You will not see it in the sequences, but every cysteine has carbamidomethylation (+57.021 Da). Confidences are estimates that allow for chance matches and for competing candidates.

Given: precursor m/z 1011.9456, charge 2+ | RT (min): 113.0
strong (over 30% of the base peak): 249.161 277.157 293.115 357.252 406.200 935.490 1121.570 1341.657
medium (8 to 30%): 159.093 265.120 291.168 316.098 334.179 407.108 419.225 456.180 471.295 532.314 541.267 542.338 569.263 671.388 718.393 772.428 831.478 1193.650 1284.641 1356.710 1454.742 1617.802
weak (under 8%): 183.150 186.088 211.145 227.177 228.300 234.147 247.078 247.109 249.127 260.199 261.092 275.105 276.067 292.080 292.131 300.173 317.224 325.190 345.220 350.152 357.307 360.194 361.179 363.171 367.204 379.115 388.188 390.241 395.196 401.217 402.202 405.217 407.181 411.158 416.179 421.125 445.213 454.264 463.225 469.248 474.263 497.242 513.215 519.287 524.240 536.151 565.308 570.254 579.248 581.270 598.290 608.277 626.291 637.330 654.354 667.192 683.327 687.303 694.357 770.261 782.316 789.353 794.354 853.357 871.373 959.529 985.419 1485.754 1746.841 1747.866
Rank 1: MN[+0.9840]CMEYAYQLWLQGSK (90%)
Calculated mass: 2021.8685 Da; Share of listed intensity explained: 13%; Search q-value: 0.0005; Neutral mass: 2021.877 Da
Fragment annotation: 234.15: y2, 291.17: y3, 419.23: y4, 532.31: y5, 718.39: y6, 831.48: y7, 959.53: y8, 1193.65: y10, 1356.71: y11, 1485.75: y12, 247.08: b2, 407.11: b3, 667.19: b5, 401.22: y4-H2O, 402.20: y4-NH3, 379.12: a3, 159.09: imm. W

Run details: The analysed material came from Bombyx mori. Experimental condition: material: whole animal; time: egg, freshly laid (white); stage: egg. Peptides were produced with trypsin as the protease. Instrument: Orbitrap Exploris 480, HCD.